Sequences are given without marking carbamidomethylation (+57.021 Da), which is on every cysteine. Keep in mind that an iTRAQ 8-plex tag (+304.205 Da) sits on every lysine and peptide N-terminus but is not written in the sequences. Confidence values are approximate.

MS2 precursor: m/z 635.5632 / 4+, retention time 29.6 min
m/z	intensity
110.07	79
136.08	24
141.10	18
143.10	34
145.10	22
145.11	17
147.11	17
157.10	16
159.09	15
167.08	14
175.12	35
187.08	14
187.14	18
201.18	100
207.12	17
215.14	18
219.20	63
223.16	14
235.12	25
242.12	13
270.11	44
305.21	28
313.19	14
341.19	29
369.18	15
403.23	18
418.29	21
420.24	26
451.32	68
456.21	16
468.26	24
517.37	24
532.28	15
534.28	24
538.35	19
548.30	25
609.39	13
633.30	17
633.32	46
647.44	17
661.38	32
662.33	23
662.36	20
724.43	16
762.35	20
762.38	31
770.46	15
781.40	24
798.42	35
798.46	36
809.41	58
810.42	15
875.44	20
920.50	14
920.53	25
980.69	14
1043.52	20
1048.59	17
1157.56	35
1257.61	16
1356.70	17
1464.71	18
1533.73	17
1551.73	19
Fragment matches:
175.12	y1
403.23	y3
532.28	y4
633.32	y5
762.35	y6
875.44	y7
548.30	b2
661.38	b3
798.46	b4
468.26	b5^2
1048.59	b6
1464.71	b9
1551.73	b10
781.40	b4-17
1533.73	b10-18
110.07	imm(H)
159.09	imm(W)
Candidate: ENLHHIWDDSIIETEVER
Chance of being right: 99%
Competing matches: n/a
Share of listed intensity explained: 28% | Bond coverage: 13 of 17 | Observed mass: 2538.224 Da | Order not shown by the fragments: E1-N2, W7-D9, V16-E17

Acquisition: Derived from Arachis hypogaea. Sample details: run type: fraction series; material: shell; extract: high-pH reversed-phase peptide fraction; itraq channels: mixed treatment conditions. Protein cleavage by trypsin. Spectrometer: TripleTOF 5600.